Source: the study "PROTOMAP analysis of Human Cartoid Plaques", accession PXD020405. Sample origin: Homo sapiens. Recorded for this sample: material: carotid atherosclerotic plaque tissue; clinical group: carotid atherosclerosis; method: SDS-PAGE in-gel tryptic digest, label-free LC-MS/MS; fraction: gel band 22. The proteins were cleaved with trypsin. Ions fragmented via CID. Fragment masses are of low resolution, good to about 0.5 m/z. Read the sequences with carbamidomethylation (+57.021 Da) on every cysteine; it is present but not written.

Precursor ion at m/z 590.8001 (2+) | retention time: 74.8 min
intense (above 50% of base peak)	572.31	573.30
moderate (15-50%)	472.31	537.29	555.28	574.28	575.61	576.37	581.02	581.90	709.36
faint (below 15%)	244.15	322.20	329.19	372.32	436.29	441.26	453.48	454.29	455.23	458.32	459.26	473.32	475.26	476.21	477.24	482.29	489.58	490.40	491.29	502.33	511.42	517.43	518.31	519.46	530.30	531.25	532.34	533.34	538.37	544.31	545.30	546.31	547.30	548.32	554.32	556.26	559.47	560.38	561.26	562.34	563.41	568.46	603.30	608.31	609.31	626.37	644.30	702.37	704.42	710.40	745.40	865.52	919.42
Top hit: AADTLTATNFR
Posterior probability: 0.99
Calculated mass: 1179.5884 Da
Precursor error: -2.3 ppm
Explained intensity: 48%
Bond coverage: 5 of 10
Source protein: Latent-transforming growth factor beta-binding protein 1 (LTBP1, Q14766)
Residues: 389-399
Organism: Homo sapiens
Neutral mass: 1179.586 Da
Termini: one end was not made by the enzyme
Interpreted peaks:
322.20: y(2)
436.29: y(3)
454.29: b(5)-H2O
472.31: b(5)
473.32: b(5) iso1
537.29: y(4)
538.37: y(4) iso1
545.30: a(6)
546.31: y(10)-H2O++
555.28: b(6)-H2O or y(10)++
573.30: b(6)
574.28: b(6) iso1
581.90: precursor-H2O++
608.31: y(5)
609.31: y(5) iso1
626.37: b(7)-H2O
644.30: b(7)
709.36: y(6)
710.40: y(6) iso1
745.40: b(8)